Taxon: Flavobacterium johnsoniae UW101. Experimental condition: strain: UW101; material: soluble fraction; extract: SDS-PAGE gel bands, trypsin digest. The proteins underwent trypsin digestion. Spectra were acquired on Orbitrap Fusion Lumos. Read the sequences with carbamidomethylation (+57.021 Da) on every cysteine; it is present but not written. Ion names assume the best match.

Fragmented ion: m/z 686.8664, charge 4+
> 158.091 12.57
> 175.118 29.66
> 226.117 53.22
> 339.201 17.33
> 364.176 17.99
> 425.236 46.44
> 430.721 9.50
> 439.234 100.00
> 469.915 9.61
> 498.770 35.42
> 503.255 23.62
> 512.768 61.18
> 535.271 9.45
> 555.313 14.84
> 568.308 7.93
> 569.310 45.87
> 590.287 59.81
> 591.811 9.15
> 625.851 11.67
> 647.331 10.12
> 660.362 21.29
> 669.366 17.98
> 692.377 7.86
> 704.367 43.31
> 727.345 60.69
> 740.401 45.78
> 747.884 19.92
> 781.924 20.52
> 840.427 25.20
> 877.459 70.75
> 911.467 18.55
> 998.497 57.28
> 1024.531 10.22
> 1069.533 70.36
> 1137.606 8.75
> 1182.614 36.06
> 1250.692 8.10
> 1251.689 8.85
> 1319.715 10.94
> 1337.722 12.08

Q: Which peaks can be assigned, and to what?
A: 175.12 is y1 +R, 503.26 is y5, 590.29 is y6 +S, 727.35 is y7 +H, 364.18 is y7^2, 840.43 is y8 +L, 911.47 is y9 +A, 998.50 is y10 +S, 1069.53 is y11 +A, 535.27 is y11^2, 1182.61 is y12 +I, 591.81 is y12^2, 704.37 is y14^2 +PQ, 469.92 is y14^3, 747.88 is y15^2 +S, 740.40 is b7, 877.46 is b8 +H, 439.23 is b8^2, 1024.53 is b9 +F, 512.77 is b9^2, 1137.61 is b10 +L, 569.31 is b10^2, 1250.69 is b11 +L, 625.85 is b11^2, 1337.72 is b12 +S, 669.37 is b12^2, 781.92 is b14^2 +PQ, 647.33 is y13-17^2, 430.72 is b8-17^2, 1319.72 is b12-18, 660.36 is b12-18^2, 158.09 is a2, 226.12 is internal PQ, 339.20 is internal PQI, 568.31 is internal PQIASA, 1251.69 is b11+i

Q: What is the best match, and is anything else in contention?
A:
* NAGLRIDHFLLSPQIASALHSGGVDR, secure, 99%

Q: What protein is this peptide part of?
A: Exodeoxyribonuclease III Xth (Fjoh_1964, A5FIG5), residues 212 to 237.

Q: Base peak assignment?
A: The ion b8^2 accounts for m/z 439.234: the first 8 residues (NAGLRIDH), charge 2+.

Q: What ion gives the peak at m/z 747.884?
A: mz=747.884; ion=y15^2; description=the last 15 residues (SPQIASALHSGGVDR), charge 2+

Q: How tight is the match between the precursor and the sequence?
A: m/z calculated: 686.8702. Resulting error: -5.6 ppm.